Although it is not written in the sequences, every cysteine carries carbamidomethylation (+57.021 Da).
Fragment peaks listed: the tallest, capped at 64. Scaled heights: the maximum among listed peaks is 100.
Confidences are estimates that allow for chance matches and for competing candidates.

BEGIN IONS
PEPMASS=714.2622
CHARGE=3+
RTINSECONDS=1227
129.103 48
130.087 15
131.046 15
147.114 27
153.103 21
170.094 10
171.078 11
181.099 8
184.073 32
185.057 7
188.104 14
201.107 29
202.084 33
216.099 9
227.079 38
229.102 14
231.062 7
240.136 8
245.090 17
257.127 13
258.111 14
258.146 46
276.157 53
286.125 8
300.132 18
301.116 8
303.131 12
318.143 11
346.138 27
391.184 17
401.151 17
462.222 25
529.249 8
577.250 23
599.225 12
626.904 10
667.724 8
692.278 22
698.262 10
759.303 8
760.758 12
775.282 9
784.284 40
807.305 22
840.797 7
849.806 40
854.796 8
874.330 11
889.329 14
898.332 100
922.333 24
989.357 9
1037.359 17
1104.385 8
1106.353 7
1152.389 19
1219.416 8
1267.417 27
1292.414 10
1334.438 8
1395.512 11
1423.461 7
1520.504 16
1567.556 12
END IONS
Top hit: (carb)-SNTPMGDKDDDDDDDADEK (0.85)
Mods: carbamylation on the N-terminus
Molecular formula: C80H121N23O44S
Intensity explained: 72%
Backbone bonds with an ion: 17 of 18
Order taken from the database: G6-D7
Peak annotations: y1 (147.114), y2 (276.157), y3 (391.184), y4 (462.222), y5 (577.250), y6 (692.278), y7 (807.305), y8 (922.333), y9 (1037.359), y10 (1152.389), y11 (1267.417), y12 (1395.512), y12²⁺ (698.262), y14 (1567.556), y14²⁺ (784.284), y15²⁺ (849.806), y16²⁺ (898.332), y16³⁺ (599.225), b1 (131.046), b2 (245.090), b3 (346.138), y1-H2O (129.103), y1-NH3 (130.087), y2-H2O (258.146), y14-H2O²⁺ (775.282), y15-H2O²⁺ (840.797), y16-H2O²⁺ (889.329), b2-H2O (227.079), a3 (318.143), internal-NT-CO (188.104), internal-PM-CO (201.107), internal-NT (216.099), internal-PM (229.102), internal-DD (231.062), internal-PMG (286.125), internal-PMGD (401.151), internal-PMGDK (529.249)

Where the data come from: Protease used: trypsin. Instrument used: Orbitrap Exploris 480. Fragmentation used: HCD.